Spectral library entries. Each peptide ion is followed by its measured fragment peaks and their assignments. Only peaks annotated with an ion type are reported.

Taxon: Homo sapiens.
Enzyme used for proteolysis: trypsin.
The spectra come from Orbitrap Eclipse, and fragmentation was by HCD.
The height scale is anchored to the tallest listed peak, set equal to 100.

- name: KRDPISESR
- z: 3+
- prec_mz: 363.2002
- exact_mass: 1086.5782
m/z (Th);int %;assignment
158.092;5;y1-NH3
175.119;13;y1
192.106;28;b3-NH3++
200.618;19;b3++
240.631;5;b4-NH3++
245.125;8;y2-NH3
262.151;33;y2
268.178;6;b2-NH3
344.686;9;y6++
383.206;12;b3-NH3
391.192;7;y3
400.228;23;b3
448.242;10;b8-H2O++
478.226;100;y4
480.254;13;y8++
497.281;7;b4
591.307;9;y5
688.363;16;y6
Match confidence: 99%

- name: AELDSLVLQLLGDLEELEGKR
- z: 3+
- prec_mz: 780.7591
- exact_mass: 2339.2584
m/z (Th);int %;assignment
173.092;80;a2
173.128;5;internal-SL-CO
175.119;12;y1
185.164;7;internal-LV-CO
201.087;100;b2
201.122;14;internal-SL
213.160;12;internal-LV
214.156;7;internal-LQ-CO
215.139;7;internal-EL-CO
225.122;8;internal-EL-H2O
229.118;6;internal-LD
242.150;35;internal-LQ
243.134;10;internal-EL
298.140;19;internal-LDS-H2O
300.191;10;internal-SLV
314.170;9;b3
316.150;28;internal-LDS
355.234;16;internal-LQL
360.234;11;y3
429.195;4;b4
454.298;8;internal-LVLQ
489.277;8;y4
498.221;4;b5-H2O
573.292;7;y10++
602.358;14;y5
611.300;6;b6-H2O
629.314;5;b6
629.832;11;y11++
686.378;12;y12++
710.371;4;b7-H2O
731.399;13;y6
741.401;7;y13-H2O++
741.886;14;y13-NH3++
750.404;10;y13++
806.948;30;y14++
856.478;17;y15++
860.449;17;y7
956.535;10;y17++
973.525;25;y8
1014.051;12;y18++
1070.580;4;y19++
1088.549;22;y9
1145.578;96;y10
1258.662;66;y11
1371.747;38;y12
1482.787;8;y13-NH3
1499.808;19;y13
1612.898;19;y14
Match confidence: 99%

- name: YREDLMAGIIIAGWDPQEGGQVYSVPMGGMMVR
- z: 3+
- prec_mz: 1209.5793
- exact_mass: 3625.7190
m/z (Th);int %;assignment
136.076;2;imm(Y)
159.091;10;imm(W)
175.119;9;y1
226.119;8;internal-PQ
242.151;2;internal-AGI
244.108;2;internal-GW
341.144;2;internal-DPQ
355.162;11;internal-PQE
405.230;3;y3
430.171;5;internal-AGWD
439.703;6;y8++
469.206;2;internal-PQEGG
470.188;3;internal-DPQE
525.257;4;b9++
564.238;5;b4
581.802;4;b10++
593.288;3;y5
597.262;9;internal-PQEGGQ
650.310;7;y6
677.328;4;b5
781.353;4;y7
808.370;7;b6
861.384;5;b7-H2O
878.404;100;y8
936.422;11;b8
961.944;9;y18++
962.446;12;y18++ isotope
977.473;11;y9
1010.469;2;y19-H2O++
1021.515;7;a9
1049.509;26;b9
1064.504;26;y10
1134.602;5;a10
1162.591;27;b10
1227.569;32;y11
1275.681;22;b11
1318.725;2;a12
1319.726;3;a12 isotope
1326.640;14;y12
1346.710;16;b12
1403.729;8;b13
1454.708;4;y13
1511.713;5;y14
1561.809;3;a14
1568.733;13;y15
1589.810;7;b14
1590.814;10;b14 isotope
1697.776;5;y16
1698.772;7;y16 isotope
1704.860;34;b15
1825.852;2;y17
1922.890;7;y18
1923.903;13;y18 isotope
Match confidence: 99%

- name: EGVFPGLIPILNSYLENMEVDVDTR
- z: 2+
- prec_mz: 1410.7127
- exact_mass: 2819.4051
m/z (Th);int %;assignment
120.081;29;imm(F)
175.119;10;y1
187.071;14;b2
258.146;7;a3
268.130;8;b3-H2O
268.166;98;internal-PGL
276.166;89;y2
286.140;50;b3
302.150;10;internal-FPG
381.250;52;internal-PGLI
391.192;13;y3
405.213;6;a4
415.196;7;b4-H2O
433.210;11;b4
438.270;8;internal-PILN
490.263;43;y4
525.306;10;internal-PILNS
569.275;24;b6-H2O
588.266;5;y5-NH3
591.386;7;internal-PGLIPI
605.290;20;y5
672.369;20;a7
682.358;16;b7-H2O
700.366;33;b7
704.352;15;y6
785.454;25;a8
795.439;8;b8-H2O
813.452;45;b8
833.410;14;y7
1061.448;6;y9-NH3
1078.492;23;y9
1207.506;11;y10
1208.518;16;y10 isotope
1320.607;15;y11
1483.696;7;y12
1570.708;15;y13
1684.750;17;y14
1797.848;13;y15
1990.968;8;y17-NH3
2007.984;100;y17
Match confidence: 99%

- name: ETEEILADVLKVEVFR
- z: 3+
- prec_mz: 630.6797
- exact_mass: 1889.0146
m/z (Th);int %;assignment
120.081;35;imm(F)
175.119;23;y1
185.129;15;internal-LA
203.104;29;a2
213.087;56;b2-H2O
231.098;32;b2
241.083;21;internal-EE-H2O
259.093;55;internal-EE
286.141;14;internal-ADV
300.155;35;internal-LAD
342.129;33;b3-H2O
372.177;19;internal-EEI
471.174;23;b4-H2O
550.299;33;y4
552.822;32;y9++
588.343;63;y10++
644.886;100;y11++
649.364;51;y5
701.429;41;y12++
777.464;61;y6
830.469;21;y14++
890.545;58;y7
989.611;22;y8
1104.633;30;y9
1175.680;28;y10
Match confidence: 99%